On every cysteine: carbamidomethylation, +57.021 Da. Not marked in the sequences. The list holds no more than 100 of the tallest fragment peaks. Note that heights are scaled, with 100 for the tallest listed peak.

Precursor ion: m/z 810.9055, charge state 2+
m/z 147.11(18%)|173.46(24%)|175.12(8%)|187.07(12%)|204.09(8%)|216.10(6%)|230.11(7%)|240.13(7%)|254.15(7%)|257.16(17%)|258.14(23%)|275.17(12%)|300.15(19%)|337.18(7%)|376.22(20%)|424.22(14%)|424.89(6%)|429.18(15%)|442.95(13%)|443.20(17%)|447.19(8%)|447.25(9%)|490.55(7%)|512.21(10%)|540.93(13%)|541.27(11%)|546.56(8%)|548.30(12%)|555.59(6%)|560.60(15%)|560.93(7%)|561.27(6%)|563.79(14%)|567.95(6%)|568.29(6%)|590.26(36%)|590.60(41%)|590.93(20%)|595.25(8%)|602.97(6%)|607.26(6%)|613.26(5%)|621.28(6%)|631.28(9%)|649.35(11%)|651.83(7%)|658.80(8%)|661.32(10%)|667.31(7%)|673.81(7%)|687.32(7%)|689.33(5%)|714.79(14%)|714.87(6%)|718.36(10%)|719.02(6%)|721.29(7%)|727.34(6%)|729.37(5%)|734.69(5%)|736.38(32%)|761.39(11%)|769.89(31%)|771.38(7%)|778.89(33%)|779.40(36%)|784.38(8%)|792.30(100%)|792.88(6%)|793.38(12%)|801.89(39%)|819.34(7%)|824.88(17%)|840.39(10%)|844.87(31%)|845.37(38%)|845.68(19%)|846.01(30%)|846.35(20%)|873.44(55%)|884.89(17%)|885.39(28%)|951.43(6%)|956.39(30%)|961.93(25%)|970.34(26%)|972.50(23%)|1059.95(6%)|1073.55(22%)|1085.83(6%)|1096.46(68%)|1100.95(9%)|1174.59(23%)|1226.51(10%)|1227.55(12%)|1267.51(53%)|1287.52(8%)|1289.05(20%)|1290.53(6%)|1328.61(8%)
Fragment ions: 147.11 = y1 +K, 275.17 = y2 +Q, 376.22 = y3 +T, 447.25 = y4 +A, 548.30 = y5 +T, 649.35 = y6 +T, 736.38 = y7 +S, 873.44 = y8 +H, 972.50 = y9 +V, 1073.55 = y10 +T, 1174.59 = y11 +T, 661.32 = y12^2 +M[Oxidation], 187.07 = b2 +EG, 300.15 = b3 +L, 447.19 = b4 +M[Oxidation], 673.81 = b13^2, 257.16 = y2-18, 258.14 = y2-17, 429.18 = b4-18, 1227.55 = b12-18, 1328.61 = b13-18, 778.89 = prec-64^2, 801.89 = prec-18^2, 779.40 = prec-64^2 iso1
Ranking:
  EGLM[Oxidation]TTVHSTTATQK: probable
Molecular formula: C66H113N19O26S; Explained intensity: 30%; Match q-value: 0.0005

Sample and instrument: Digestion was done with trypsin. MS instrument: Orbitrap Fusion | fragmentation: HCD.